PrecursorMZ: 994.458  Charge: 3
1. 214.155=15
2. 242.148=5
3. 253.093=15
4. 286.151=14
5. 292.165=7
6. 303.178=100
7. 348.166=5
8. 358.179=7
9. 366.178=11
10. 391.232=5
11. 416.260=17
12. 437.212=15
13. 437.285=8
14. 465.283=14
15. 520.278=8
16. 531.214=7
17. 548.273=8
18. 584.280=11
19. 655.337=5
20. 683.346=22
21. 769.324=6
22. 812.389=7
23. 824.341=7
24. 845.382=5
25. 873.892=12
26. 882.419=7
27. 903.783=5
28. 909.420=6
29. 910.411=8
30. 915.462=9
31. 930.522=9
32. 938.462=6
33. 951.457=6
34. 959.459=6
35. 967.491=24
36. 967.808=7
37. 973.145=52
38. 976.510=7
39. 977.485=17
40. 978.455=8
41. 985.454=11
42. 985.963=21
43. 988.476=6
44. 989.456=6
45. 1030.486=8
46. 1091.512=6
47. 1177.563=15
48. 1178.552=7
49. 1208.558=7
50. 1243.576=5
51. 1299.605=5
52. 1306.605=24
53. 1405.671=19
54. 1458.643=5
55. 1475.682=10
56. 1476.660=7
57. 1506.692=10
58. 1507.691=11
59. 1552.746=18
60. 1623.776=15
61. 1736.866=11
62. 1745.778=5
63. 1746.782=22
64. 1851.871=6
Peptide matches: {"YKVEYPIM(ox)YSTDPENGHIFNC(triox)IQR": "very low"}
Neutral mass: 2980.352 Da
Fragment assignments: 286.151 y2-NH3 | 292.165 b2 | 303.178 y2 | 358.179 internal PIM(ox) | 391.232 b3 | 416.260 y3 | 520.278 b4 | 683.346 b5 | 976.510 b8-CH4SO | 1458.643 y12-NH3 | 1475.682 y12 | 1506.692 b12 | 1507.691 b12 13C

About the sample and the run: Source organism: Homo sapiens. Protease for the digest: trypsin. Tandem mass spectra were obtained on Q Exactive HF by means of HCD fragmentation.